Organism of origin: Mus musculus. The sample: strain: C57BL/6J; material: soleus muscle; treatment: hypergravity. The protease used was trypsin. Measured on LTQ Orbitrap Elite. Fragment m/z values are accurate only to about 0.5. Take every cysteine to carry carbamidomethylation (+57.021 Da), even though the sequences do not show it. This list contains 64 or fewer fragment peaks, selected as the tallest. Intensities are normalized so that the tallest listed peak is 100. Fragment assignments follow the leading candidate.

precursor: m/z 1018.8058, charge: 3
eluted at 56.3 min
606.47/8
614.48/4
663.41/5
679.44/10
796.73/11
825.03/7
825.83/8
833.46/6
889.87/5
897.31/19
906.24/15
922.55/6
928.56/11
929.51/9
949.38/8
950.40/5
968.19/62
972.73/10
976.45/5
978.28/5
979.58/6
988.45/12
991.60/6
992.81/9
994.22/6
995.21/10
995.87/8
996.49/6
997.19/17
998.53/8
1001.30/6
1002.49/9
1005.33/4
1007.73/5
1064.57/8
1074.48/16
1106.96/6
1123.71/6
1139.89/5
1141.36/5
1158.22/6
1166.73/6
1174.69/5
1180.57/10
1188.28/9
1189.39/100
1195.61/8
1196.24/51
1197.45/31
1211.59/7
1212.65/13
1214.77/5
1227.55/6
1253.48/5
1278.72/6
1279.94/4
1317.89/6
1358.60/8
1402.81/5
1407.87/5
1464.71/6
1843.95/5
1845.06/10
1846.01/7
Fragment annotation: 606.47 y13²⁺, 614.48 y6, 663.41 b8, 796.73 y17²⁺, 825.03 y18²⁺, 833.46 b10, 922.55 b20²⁺, 928.56 y10, 1074.48 b12, 1196.24 y25²⁺, 1211.59 y13, 1278.72 b14, 1843.95 b20
Proposed peptide: GLP[Oxidation]GPPGAP[Oxidation]GP[Oxidation]QGFQGPPGEPGEP[Oxidation]GGSGPMGPR
Probability correct: 0.25
Could also be: GLP[Oxidation]GPPGAP[Oxidation]GP[Oxidation]QGFQGPPGEP[Oxidation]GEPGGSGPMGPR (prob. 0.10)